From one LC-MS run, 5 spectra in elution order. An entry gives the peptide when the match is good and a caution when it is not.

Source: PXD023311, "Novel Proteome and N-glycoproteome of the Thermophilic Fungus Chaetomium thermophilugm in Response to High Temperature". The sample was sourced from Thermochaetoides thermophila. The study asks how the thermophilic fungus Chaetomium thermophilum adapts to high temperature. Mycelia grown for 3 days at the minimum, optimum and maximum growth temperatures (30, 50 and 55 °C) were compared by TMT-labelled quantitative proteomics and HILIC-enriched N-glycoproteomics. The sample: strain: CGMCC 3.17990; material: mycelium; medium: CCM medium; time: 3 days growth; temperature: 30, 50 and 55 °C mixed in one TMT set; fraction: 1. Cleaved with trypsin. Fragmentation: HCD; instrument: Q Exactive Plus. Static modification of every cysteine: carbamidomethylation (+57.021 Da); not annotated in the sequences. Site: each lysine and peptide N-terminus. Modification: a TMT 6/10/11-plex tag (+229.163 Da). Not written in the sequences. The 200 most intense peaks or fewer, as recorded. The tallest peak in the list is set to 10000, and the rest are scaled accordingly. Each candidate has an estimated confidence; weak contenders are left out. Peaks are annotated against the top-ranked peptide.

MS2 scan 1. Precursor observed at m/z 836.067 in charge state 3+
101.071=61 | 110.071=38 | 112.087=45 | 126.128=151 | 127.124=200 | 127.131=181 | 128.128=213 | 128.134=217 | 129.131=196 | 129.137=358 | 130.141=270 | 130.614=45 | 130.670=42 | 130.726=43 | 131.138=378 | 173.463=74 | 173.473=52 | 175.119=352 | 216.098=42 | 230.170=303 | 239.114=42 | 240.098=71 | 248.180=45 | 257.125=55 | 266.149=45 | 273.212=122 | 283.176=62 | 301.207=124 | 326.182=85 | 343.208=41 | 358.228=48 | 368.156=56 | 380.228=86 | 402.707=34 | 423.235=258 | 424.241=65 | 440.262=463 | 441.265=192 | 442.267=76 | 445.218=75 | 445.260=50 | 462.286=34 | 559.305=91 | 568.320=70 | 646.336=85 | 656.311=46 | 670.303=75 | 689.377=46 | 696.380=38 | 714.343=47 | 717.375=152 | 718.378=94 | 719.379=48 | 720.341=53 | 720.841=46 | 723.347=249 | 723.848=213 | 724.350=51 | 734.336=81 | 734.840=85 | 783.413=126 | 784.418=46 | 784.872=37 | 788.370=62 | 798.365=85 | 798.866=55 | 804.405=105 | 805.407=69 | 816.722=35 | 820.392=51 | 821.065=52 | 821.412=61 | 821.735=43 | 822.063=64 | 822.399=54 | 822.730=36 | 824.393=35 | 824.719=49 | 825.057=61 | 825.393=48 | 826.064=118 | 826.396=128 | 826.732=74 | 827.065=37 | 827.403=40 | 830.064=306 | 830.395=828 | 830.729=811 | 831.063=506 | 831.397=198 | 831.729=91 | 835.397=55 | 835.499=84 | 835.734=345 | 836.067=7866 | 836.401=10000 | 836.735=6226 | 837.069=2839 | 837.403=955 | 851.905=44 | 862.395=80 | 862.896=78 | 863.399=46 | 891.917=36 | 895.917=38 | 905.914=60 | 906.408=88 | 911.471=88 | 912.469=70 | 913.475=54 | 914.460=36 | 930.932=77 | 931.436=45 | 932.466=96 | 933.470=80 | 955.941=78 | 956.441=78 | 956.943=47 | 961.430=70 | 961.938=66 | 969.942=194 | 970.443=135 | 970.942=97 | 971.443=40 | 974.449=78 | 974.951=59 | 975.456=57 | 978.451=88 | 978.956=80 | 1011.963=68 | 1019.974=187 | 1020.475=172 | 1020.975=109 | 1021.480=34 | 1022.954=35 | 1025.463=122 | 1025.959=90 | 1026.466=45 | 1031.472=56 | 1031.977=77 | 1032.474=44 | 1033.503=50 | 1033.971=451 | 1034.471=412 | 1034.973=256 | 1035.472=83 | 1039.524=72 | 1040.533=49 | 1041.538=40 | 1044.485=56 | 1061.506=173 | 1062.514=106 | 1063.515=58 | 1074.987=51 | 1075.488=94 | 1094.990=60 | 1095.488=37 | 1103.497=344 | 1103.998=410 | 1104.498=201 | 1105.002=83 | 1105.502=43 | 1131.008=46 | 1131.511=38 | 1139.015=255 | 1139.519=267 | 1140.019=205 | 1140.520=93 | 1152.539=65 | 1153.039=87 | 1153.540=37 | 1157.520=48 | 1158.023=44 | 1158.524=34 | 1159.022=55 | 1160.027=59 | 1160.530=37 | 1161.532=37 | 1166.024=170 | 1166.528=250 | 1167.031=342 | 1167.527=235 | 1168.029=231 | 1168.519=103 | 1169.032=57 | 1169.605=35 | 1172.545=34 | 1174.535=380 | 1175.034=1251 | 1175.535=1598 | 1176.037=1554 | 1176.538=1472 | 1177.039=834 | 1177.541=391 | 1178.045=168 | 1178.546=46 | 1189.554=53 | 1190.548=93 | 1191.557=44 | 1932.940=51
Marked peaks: none
Proposed sequence: none found

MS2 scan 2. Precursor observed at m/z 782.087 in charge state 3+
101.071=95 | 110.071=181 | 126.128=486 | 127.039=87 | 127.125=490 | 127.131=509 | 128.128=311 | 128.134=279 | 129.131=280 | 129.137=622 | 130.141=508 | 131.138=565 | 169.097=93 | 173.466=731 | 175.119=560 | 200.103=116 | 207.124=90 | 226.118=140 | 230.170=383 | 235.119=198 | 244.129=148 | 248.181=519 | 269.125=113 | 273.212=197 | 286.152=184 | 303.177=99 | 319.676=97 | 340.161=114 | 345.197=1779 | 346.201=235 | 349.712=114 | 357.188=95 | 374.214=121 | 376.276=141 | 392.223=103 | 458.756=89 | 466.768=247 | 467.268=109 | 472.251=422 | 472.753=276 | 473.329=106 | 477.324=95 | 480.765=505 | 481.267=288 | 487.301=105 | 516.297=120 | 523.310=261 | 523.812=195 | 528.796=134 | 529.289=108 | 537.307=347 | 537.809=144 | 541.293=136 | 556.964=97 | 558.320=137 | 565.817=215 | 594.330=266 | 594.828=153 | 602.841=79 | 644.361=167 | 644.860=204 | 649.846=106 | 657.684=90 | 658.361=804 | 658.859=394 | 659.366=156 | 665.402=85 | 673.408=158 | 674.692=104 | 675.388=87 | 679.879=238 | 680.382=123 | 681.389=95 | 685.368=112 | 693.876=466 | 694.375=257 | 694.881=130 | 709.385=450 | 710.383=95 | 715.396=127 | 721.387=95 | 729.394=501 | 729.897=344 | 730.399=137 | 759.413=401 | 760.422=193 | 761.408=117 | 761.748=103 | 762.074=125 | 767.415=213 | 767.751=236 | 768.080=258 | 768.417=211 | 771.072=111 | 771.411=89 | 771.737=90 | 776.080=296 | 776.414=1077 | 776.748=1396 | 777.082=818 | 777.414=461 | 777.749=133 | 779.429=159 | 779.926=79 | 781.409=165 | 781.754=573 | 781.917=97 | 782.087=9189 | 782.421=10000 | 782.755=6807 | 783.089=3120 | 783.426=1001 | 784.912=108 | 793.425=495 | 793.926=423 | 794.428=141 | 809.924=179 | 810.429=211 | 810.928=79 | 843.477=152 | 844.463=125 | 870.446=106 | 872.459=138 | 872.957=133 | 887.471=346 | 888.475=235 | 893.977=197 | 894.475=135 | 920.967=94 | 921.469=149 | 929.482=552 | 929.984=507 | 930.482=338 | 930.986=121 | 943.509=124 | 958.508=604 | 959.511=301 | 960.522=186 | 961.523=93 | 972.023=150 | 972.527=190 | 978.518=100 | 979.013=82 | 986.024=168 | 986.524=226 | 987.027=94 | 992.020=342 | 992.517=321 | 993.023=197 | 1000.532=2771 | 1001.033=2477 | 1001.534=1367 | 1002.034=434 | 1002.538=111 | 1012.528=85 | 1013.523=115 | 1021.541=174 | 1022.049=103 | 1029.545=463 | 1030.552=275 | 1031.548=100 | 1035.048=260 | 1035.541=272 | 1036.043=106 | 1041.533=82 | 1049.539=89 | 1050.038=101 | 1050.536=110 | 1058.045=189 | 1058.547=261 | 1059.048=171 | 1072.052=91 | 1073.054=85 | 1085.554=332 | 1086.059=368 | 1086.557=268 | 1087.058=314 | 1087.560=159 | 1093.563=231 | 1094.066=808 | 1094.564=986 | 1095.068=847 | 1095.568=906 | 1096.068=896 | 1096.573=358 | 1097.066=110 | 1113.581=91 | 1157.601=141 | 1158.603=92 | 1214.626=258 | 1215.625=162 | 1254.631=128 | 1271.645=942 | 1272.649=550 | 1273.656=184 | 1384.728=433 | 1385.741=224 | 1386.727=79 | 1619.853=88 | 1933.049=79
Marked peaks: y1 175.119; y2 303.177; y3 374.214; y4 487.301; y6 658.361; y7 759.413; y8 887.471; y9 958.508; y10 1029.545; y11 1157.601; y12 1214.626; y13 1271.645; y14 1384.728; y16++ 809.924; y18++ 893.977; y19++ 972.023; y20++ 1000.532; b1 345.197; b3 558.320; b7++ 480.765; b8++ 537.307; b9++ 565.817; b10++ 594.330; b12++ 693.876; b13++ 729.394; b14++ 793.425; b16++ 872.459; b17++ 929.482; b18++ 986.024; b19++ 1021.541; y2-NH3 286.152; y3-NH3 357.188; y8-NH3 870.446; y13-NH3 1254.631; y20-NH3++ 992.020; b3-NH3 541.293; b4-NH3++ 319.676; b5-NH3 709.385; b7-NH3++ 472.251; b8-NH3++ 528.796; b11-NH3++ 649.846; b12-NH3++ 685.368; b14-NH3++ 784.912; b17-NH3++ 920.967; prec-H2O+++ 776.080; prec-NH3+++ 776.414; prec+++ 782.087; int(PA) 169.097; int(QA) 200.103; int(PH-CO) 207.124; int(PH) 235.119; int(PAPHL) 516.297; Imm-Q 101.071; Imm-H 110.071; intact tag 230.170; reporter 126.128; reporter 127.125; reporter 127.131; reporter 128.128; reporter 128.134; reporter 129.131; reporter 129.137; reporter 130.141; reporter 131.138; b1 isotope 346.201; b7-NH3++ isotope 472.753; b7++ isotope 481.267; b8++ isotope 537.809; b10++ isotope 594.828; y6 isotope 659.366; b12++ isotope 694.375; b12++ 2nd isotope 694.881; b5-NH3 isotope 710.383; b13++ isotope 729.897; b13++ 2nd isotope 730.399; y7 isotope 760.422; prec-NH3+++ isotope 776.748; prec-NH3+++ 2nd isotope 777.082; prec-NH3+++ 3rd isotope 777.414; prec+++ isotope 782.421; prec+++ 2nd isotope 782.755; prec+++ 3rd isotope 783.089; b14++ isotope 793.926; b14++ 2nd isotope 794.428; y16++ isotope 810.429; y16++ 2nd isotope 810.928; b16++ isotope 872.957; y8 isotope 888.475; y18++ isotope 894.475; b17-NH3++ isotope 921.469; b17++ isotope 929.984; b17++ 2nd isotope 930.482; b17++ 3rd isotope 930.986; y9 isotope 959.511; y9 2nd isotope 960.522; y9 3rd isotope 961.523; y19++ isotope 972.527; b18++ isotope 986.524; b18++ 2nd isotope 987.027; y20-NH3++ isotope 992.517; y20-NH3++ 2nd isotope 993.023; y20++ isotope 1001.033; y20++ 2nd isotope 1001.534; y20++ 3rd isotope 1002.034; b19++ isotope 1022.049; y10 isotope 1030.552; y10 2nd isotope 1031.548; y11 isotope 1158.603; y12 isotope 1215.625; y13 isotope 1272.649; y13 2nd isotope 1273.656; y14 isotope 1385.741
Proposed sequence: N[+0.9840]GRPAPHLGGQAAQTGNLAQR
Estimated confidence: 99%
Formula: C95[13C]4H163N34[15N]O31
Bonds covered: 18 of 20
Protein: LsmAD domain-containing protein (CTHT_0015730, G0S224)
Stretches of unproven order: P4-A5, P6-H7

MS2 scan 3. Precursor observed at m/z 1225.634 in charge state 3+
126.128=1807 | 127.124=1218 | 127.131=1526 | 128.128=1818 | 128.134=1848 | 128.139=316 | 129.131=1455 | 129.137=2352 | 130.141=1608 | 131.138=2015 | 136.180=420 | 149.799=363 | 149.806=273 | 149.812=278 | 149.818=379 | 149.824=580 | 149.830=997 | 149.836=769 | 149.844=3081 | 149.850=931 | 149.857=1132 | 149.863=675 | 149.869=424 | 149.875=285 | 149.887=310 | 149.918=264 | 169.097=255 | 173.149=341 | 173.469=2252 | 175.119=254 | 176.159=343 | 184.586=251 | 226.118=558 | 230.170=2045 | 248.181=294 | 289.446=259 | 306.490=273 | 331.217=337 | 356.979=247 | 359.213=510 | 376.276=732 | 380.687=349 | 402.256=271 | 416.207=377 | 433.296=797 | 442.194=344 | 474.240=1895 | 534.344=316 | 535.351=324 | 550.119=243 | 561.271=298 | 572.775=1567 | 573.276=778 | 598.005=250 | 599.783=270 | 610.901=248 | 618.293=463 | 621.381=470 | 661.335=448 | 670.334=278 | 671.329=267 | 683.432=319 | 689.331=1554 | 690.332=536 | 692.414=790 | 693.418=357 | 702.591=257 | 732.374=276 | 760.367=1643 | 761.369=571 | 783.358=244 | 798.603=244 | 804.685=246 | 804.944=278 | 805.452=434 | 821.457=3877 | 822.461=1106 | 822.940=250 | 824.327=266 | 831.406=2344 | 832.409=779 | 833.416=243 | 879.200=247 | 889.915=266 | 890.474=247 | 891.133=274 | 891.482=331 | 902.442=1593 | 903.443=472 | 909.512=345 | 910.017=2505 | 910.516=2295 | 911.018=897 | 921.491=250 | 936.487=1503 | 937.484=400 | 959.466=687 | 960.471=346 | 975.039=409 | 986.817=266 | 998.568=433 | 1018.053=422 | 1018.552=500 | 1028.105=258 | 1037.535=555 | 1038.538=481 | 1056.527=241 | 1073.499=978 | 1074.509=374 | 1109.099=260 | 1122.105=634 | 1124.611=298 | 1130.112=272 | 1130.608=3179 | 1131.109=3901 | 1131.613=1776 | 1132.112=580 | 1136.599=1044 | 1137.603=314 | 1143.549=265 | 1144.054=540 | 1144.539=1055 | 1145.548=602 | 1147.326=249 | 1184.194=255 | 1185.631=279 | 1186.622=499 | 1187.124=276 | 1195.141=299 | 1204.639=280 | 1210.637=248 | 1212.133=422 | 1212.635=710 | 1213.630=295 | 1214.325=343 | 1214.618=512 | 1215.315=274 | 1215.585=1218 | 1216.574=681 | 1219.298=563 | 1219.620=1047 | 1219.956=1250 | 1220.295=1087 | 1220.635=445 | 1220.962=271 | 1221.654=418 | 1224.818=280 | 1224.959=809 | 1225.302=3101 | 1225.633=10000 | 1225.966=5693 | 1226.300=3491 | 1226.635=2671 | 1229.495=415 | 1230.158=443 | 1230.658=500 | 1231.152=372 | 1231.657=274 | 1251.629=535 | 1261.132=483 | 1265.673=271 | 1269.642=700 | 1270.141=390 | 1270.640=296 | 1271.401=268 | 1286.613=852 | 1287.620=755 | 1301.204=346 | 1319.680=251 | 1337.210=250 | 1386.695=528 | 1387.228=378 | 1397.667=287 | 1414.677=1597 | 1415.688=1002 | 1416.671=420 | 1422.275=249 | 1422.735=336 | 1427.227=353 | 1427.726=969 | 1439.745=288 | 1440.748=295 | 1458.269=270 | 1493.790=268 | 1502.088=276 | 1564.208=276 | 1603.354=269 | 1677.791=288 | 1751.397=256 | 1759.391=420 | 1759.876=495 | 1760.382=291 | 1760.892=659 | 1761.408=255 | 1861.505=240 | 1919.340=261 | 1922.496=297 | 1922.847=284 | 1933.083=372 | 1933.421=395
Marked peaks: y1 376.276; y2 433.296; y3 534.344; y4 621.381; y5 692.414; y6 821.457; y7 936.487; y8 1037.535; y9 1136.599; y10 1251.629; y11++ 804.944; y13++ 910.017; y15++ 1018.053; y17++ 1130.608; y19++ 1230.158; y20++ 1265.673; y21++ 1301.204; y28+++ 1038.538; b1 359.213; b2 474.240; b3 561.271; b4 618.293; b5 689.331; b6 760.367; b7 831.406; b8 902.442; b9 959.466; b10 1073.499; b11 1144.539; b12 1215.585; b13 1286.613; b14 1414.677; b21++ 1212.133; b22++ 1269.642; b25++ 1427.227; y17-NH3++ 1122.105; y18-H2O++ 1185.631; y19-NH3++ 1221.654; b5-H2O 671.329; b22-NH3++ 1261.132; a1 331.217; a5 661.335; a6 732.374; prec-H2O+++ 1219.298; prec+++ 1225.302; int(QP) 226.118; int(PQSE) 442.194; int(PLKD) 683.432; intact tag 230.170; reporter 126.128; reporter 127.124; reporter 127.131; reporter 128.128; reporter 128.134; reporter 128.139; reporter 129.131; reporter 129.137; reporter 130.141; reporter 131.138; y3 isotope 535.351; b5 isotope 690.332; y5 isotope 693.418; b6 isotope 761.369; y11++ isotope 805.452; y6 isotope 822.461; b7 isotope 832.409; b7 2nd isotope 833.416; b8 isotope 903.443; y13++ isotope 910.516; y13++ 2nd isotope 911.018; y7 isotope 937.484; b9 isotope 960.471; y15++ isotope 1018.552; b10 isotope 1074.509; y17++ isotope 1131.109; y17++ 2nd isotope 1131.613; y17++ 3rd isotope 1132.112; y9 isotope 1137.603; b11 isotope 1145.548; b21++ isotope 1212.635; prec+++ isotope 1225.633; prec+++ 2nd isotope 1225.966; prec+++ 3rd isotope 1226.300; y19++ isotope 1230.658; y19++ 2nd isotope 1231.152; y19++ 3rd isotope 1231.657; b22++ isotope 1270.141; b22++ 2nd isotope 1270.640; b13 isotope 1287.620; b14 isotope 1415.688; b25++ isotope 1427.726
Proposed sequence: EDSGAAAAGNAAAQPQSEPLKDVTN[+0.9840]EASTGK picked at isotope +1
Estimated confidence: 90%
Formula: C145[13C]12H256N39[15N]3O58
Bonds covered: 27 of 30
Protein: RRM domain-containing protein (CTHT_0034440, G0S6C7)
Stretches of unproven order: P15-Q16, S17-E18, P19-L20

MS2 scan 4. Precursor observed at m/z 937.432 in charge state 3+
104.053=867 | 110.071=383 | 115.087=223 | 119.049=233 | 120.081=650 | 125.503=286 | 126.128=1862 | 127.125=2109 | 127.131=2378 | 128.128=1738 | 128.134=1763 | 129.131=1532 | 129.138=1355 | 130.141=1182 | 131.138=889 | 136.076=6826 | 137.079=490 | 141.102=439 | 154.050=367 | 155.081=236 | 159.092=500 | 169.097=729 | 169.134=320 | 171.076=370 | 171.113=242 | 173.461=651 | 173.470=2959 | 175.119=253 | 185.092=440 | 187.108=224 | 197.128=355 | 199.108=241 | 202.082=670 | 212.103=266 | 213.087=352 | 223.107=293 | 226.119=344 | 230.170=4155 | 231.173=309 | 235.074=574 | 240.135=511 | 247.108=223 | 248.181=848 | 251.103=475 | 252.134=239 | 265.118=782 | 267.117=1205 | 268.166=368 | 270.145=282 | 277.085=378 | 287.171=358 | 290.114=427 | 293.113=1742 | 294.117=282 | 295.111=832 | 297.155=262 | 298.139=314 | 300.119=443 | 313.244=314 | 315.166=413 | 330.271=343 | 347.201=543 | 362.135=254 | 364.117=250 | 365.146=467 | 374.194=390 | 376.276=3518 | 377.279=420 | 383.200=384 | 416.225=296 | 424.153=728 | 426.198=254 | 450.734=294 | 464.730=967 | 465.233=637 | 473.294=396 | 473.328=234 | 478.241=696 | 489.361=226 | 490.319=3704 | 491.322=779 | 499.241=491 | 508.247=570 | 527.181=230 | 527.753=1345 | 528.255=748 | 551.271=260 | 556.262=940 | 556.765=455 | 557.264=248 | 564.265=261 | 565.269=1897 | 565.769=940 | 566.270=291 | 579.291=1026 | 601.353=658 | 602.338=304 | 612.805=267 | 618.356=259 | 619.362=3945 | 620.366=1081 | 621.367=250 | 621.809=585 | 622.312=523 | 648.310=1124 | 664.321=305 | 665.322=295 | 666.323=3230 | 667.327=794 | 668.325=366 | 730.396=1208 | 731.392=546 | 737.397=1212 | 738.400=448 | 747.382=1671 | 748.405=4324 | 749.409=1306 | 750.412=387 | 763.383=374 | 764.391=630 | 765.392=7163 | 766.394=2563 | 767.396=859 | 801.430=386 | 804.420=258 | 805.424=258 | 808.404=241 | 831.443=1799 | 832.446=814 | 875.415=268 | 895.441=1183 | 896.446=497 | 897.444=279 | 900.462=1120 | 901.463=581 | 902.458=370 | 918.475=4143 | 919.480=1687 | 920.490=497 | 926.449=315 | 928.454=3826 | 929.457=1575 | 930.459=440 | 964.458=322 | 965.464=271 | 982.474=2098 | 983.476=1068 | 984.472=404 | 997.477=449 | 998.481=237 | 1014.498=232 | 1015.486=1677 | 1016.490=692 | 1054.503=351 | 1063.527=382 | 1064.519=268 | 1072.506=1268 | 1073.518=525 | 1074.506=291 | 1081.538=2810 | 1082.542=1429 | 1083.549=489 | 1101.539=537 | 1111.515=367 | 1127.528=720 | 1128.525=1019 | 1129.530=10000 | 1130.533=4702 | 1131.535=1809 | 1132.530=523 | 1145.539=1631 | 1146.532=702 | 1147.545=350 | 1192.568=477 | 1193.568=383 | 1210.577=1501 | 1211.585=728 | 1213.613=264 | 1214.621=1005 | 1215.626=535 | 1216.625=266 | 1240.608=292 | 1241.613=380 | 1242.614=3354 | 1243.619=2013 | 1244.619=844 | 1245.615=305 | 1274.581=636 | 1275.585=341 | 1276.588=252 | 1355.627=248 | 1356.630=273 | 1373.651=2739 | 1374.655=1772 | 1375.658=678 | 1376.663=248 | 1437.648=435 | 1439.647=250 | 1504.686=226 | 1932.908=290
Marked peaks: y1 376.276; y2 490.319; y3 619.362; y4 748.405; y5 895.441; y6 982.474; y7 1145.539; y8 1274.581; y9 1437.648; b4 664.321; b5 763.383; b6 926.449; b9 1127.528; b10 1240.608; y2-NH3 473.294; y3-H2O 601.353; y3-NH3 602.338; y4-H2O 730.396; y5-CH4SO 831.443; y6-CH4SO 918.475; y6-H2O 964.458; y7-CH4SO 1081.538; y7-H2O++ 564.265; y8-CH4SO 1210.577; y9-CH4SO 1373.651; y10-CH4SO 1504.686; int(SGG) 202.082; int(SGGL) 315.166; int(SM[+15.9949]E) 364.117; int(YSGG) 365.146; int(MYE) 424.153; int(EYSM[+15.9949]) 527.181; Imm-M 104.053; Imm-Y 136.076; intact tag 230.170; reporter 126.128; reporter 127.125; reporter 127.131; reporter 128.128; reporter 128.134; reporter 129.131; reporter 129.138; reporter 130.141; reporter 131.138; Imm-Y isotope 137.079; intact tag isotope 231.173; y1 isotope 377.279; y2 isotope 491.322; y3 isotope 620.366; y3 2nd isotope 621.367; b4 isotope 665.322; b4 2nd isotope 666.323; b4 3rd isotope 667.327; y4-H2O isotope 731.392; y4 isotope 749.409; y4 2nd isotope 750.412; b5 isotope 764.391; b5 2nd isotope 765.392; b5 3rd isotope 766.394; y5-CH4SO isotope 832.446; y5 isotope 896.446; y5 2nd isotope 897.444; y6-CH4SO isotope 919.480; y6-CH4SO 2nd isotope 920.490; y6-H2O isotope 965.464; y6 isotope 983.476; y6 2nd isotope 984.472; y7-CH4SO isotope 1082.542; y7-CH4SO 2nd isotope 1083.549; b9 isotope 1128.525; b9 2nd isotope 1129.530; b9 3rd isotope 1130.533; y8-CH4SO isotope 1211.585; b10 isotope 1241.613; b10 2nd isotope 1242.614; b10 3rd isotope 1243.619; y8 isotope 1275.585; y8 2nd isotope 1276.588; y9-CH4SO isotope 1374.655; y9-CH4SO 2nd isotope 1375.658; y9-CH4SO 3rd isotope 1376.663
Proposed sequence: N[+0.9840]MTSVYSGGLMYEYSM[+15.9949]EENK picked at isotope +2
Estimated confidence: 90%
Formula: C115[13C]8H188N24[15N]2O42S3
Bonds covered: 14 of 19
Protein: 1,3-beta-glucanosyltransferase (CTHT_0035460, G0S6S8)
Stretches of unproven order: N1-S4, S7-G9

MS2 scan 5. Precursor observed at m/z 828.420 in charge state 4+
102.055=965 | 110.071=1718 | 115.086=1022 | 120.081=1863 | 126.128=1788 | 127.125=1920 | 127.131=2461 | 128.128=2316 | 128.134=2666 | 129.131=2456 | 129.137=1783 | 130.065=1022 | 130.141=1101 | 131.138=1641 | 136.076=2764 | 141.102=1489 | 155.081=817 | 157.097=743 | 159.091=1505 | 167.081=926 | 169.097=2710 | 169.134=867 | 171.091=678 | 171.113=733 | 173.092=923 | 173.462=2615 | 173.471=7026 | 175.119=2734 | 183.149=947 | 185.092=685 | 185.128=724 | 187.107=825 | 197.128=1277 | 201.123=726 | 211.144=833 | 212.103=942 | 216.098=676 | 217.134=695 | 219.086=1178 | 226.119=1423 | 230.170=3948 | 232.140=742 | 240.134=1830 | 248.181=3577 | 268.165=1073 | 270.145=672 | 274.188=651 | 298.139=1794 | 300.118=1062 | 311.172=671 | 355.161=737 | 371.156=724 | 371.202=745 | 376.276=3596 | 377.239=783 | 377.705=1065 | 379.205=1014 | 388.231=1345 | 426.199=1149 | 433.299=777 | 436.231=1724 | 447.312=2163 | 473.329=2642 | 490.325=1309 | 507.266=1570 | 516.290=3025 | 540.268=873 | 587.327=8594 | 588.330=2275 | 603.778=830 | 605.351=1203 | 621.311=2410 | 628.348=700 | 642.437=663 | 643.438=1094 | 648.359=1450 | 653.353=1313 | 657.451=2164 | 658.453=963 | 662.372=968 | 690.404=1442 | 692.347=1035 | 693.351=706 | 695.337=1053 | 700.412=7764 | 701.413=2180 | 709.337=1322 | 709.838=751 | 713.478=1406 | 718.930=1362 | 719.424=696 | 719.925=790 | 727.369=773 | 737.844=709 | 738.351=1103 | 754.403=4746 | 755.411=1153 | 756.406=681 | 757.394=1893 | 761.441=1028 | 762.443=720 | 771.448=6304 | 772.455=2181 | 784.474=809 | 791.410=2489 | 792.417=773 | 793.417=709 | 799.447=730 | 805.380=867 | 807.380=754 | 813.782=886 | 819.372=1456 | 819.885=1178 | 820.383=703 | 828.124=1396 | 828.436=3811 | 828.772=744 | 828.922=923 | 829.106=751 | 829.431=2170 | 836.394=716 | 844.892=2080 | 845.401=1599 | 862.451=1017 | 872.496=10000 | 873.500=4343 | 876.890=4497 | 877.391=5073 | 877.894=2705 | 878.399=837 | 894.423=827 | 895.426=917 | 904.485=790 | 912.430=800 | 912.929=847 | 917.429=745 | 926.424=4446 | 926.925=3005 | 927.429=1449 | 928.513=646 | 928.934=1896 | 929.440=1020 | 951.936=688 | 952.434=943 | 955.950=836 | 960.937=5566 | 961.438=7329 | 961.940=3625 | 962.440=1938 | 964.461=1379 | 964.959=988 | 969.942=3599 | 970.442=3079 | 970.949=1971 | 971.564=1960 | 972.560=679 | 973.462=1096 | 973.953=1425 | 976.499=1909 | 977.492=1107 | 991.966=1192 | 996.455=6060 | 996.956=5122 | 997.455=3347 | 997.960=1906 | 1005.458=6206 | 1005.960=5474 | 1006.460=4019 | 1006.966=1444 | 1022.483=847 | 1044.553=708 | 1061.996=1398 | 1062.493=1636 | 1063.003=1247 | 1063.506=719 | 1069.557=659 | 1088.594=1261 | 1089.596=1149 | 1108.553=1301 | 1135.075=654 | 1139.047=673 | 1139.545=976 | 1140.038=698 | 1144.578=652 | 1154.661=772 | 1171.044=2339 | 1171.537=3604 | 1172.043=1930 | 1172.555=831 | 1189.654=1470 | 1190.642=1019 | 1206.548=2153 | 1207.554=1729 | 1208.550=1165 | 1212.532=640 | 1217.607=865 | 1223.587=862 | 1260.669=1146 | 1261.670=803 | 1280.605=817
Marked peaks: y1 175.119; y2 274.188; y3 388.231; y4 516.290; y5 587.327; y6 700.412; y7 771.448; y8 872.496; y9 971.564; b2 540.268; b3 653.353; b4 754.403; b7 1108.553; b8 1223.587; b9 1280.605; b10++ 709.337; b11++ 737.844; b12++ 819.372; b13++ 876.890; b14++ 926.424; b15++ 969.942; b16++ 1005.458; b17++ 1061.996; y3-NH3 371.202; b4-CH4SO 690.404; b7-CH4SO 1044.553; b8-NH3 1206.548; b14-H2O++ 917.429; b15-H2O++ 960.937; b15-NH3++ 961.438; b16-H2O++ 996.455; int(TA-H2O) 155.081; int(VS-H2O) 169.097; int(TA) 173.092; int(AI) 185.128; int(VS) 187.107; int(VT) 201.123; int(TN) 216.098; int(PQ) 226.119; int(PQE) 355.161; Imm-E 102.055; Imm-H 110.071; Imm-Y 136.076; intact tag 230.170; reporter 126.128; reporter 127.125; reporter 127.131; reporter 128.128; reporter 128.134; reporter 129.131; reporter 129.137; reporter 130.141; reporter 131.138; y5 isotope 588.330; y6 isotope 701.413; b10++ isotope 709.838; b11++ isotope 738.351; b4 isotope 755.411; y7 isotope 772.455; y8 isotope 873.500; b13++ isotope 877.391; b13++ 2nd isotope 877.894; b13++ 3rd isotope 878.399; b14++ isotope 926.925; b14++ 2nd isotope 927.429; b15-NH3++ isotope 961.940; b15-NH3++ 2nd isotope 962.440; b15++ isotope 970.442; b15++ 2nd isotope 970.949; y9 isotope 972.560; b16-H2O++ isotope 996.956; b16-H2O++ 2nd isotope 997.455; b16-H2O++ 3rd isotope 997.960; b16++ isotope 1005.960; b16++ 2nd isotope 1006.460; b16++ 3rd isotope 1006.966; b17++ isotope 1062.493; b17++ 2nd isotope 1063.003; b17++ 3rd isotope 1063.506; b8-NH3 isotope 1207.554; b8-NH3 2nd isotope 1208.550
Proposed sequence: YM[+15.9949]LTPQEN[+0.9840]GHGYDVSAITNVTALAQNVR picked at isotope +2
Estimated confidence: 90%
Formula: C140[13C]4H227N38[15N]O48S
Bonds covered: 23 of 27
Protein: Probable dipeptidyl-aminopeptidase B (CTHT_0073090, G0SHR4)
Stretches of unproven order: Y1-M2, P5-E7, T18-N19